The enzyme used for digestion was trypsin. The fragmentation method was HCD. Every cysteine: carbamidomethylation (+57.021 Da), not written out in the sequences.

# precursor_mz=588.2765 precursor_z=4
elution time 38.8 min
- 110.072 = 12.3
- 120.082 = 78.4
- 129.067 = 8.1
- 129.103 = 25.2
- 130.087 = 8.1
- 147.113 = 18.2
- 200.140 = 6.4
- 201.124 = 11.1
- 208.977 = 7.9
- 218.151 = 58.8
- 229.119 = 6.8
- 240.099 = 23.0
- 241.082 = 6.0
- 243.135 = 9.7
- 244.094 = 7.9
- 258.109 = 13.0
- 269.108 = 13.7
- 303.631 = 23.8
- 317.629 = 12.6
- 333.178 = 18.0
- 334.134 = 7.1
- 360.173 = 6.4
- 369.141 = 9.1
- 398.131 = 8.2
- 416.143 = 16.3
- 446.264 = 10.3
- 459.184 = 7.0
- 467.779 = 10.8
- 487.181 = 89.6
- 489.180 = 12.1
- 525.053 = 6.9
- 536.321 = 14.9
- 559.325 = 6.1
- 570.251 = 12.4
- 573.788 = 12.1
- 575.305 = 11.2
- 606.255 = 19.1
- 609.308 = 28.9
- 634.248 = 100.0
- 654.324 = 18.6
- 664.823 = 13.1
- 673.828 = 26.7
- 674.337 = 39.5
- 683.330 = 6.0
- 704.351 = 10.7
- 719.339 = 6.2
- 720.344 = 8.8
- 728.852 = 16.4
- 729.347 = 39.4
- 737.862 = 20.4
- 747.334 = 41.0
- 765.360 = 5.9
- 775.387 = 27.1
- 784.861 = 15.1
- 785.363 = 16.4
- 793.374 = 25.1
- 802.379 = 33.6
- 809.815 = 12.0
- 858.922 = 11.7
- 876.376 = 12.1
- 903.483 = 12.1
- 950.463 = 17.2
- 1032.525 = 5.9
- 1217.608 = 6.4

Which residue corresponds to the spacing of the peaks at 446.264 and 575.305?
It works out to 129.041, which fits glutamate (E) (residue mass 129.043).

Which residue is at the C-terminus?
Lysine (K).

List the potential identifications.
#1 HMM[+15.9949]AFIEQEANEKAEEIDAK, probability 0.95

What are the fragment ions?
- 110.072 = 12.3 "Imm-H"
- 120.082 = 78.4 "Imm-F"
- 129.067 = 8.1 "?"
- 129.103 = 25.2 "y1-H2O"
- 130.087 = 8.1 "y1-NH3"
- 147.113 = 18.2 "y1"
- 200.140 = 6.4 "y2-H2O"
- 201.124 = 11.1 "y2-NH3"
- 208.977 = 7.9 "?"
- 218.151 = 58.8 "y2"
- 229.119 = 6.8 "int(ID)"
- 240.099 = 23.0 "int(EQ-H2O)"
- 241.082 = 6.0 "?"
- 243.135 = 9.7 "int(IE)"
- 244.094 = 7.9 "b4(2+)"
- 258.109 = 13.0 "int(EQ)"
- 269.108 = 13.7 "b2"
- 303.631 = 23.8 "?"
- 317.629 = 12.6 "b5(2+)"
- 333.178 = 18.0 "y3"
- 334.134 = 7.1 "?"
- 360.173 = 6.4 "?"
- 369.141 = 9.1 "?"
- 398.131 = 8.2 "b3-H2O"
- 416.143 = 16.3 "b3"
- 446.264 = 10.3 "y4"
- 459.184 = 7.0 "a4"
- 467.779 = 10.8 "?"
- 487.181 = 89.6 "b4"
- 489.180 = 12.1 "?"
- 525.053 = 6.9 "?"
- 536.321 = 14.9 "?"
- 559.325 = 6.1 "?"
- 570.251 = 12.4 "b5-CH4SO"
- 573.788 = 12.1 "y10(2+)"
- 575.305 = 11.2 "y5"
- 606.255 = 19.1 "a5"
- 609.308 = 28.9 "y11(2+)"
- 634.248 = 100.0 "b5"
- 654.324 = 18.6 "?"
- 664.823 = 13.1 "y12-H2O(2+)"
- 673.828 = 26.7 "y12(2+)"
- 674.337 = 39.5 "?"
- 683.330 = 6.0 "?"
- 704.351 = 10.7 "y6"
- 719.339 = 6.2 "a6"
- 720.344 = 8.8 "?"
- 728.852 = 16.4 "y13-H2O(2+)"
- 729.347 = 39.4 "y13-NH3(2+)"
- 737.862 = 20.4 "y13(2+)"
- 747.334 = 41.0 "b6"
- 765.360 = 5.9 "?"
- 775.387 = 27.1 "y7"
- 784.861 = 15.1 "?"
- 785.363 = 16.4 "?"
- 793.374 = 25.1 "y14-H2O(2+)"
- 802.379 = 33.6 "y14(2+)"
- 809.815 = 12.0 "?"
- 858.922 = 11.7 "y15(2+)"
- 876.376 = 12.1 "b7"
- 903.483 = 12.1 "y8"
- 950.463 = 17.2 "?"
- 1032.525 = 5.9 "y9"
- 1217.608 = 6.4 "y11"

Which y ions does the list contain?
y1, y2, y3, y4, y5, y6, y7, y8, y9, y10, y11, y12, y13, y14 and y15.